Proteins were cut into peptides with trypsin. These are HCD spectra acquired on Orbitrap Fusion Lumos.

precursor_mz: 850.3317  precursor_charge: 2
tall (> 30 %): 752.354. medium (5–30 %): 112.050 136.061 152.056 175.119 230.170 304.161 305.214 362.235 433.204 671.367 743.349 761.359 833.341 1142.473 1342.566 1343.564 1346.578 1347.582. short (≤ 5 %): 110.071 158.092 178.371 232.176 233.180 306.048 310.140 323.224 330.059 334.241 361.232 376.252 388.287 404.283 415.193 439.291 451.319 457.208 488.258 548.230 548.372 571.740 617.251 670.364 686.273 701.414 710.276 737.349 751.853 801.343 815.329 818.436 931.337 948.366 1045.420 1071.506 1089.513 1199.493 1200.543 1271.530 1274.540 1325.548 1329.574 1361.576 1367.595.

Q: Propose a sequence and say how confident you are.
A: (tmtpro)-GPPDFS(ph)S(ph)DEER (confidence 99%)

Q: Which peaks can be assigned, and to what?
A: y1-NH3 (158.092), y1 (175.119), y2 (304.161), cleaved tag (305.214), int(PPD) (310.140), a1 (334.241), b1 (362.235), y3-H2O (415.193), y3 (433.204), int(PPDF) (457.208), y4 (548.230), y5-H3PO4 (617.251), b4 (671.367), prec-H3PO4++ (801.343), b5 (818.436)

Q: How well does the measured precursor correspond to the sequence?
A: By calculation the m/z is 850.3323, which means an error of -0.7 ppm.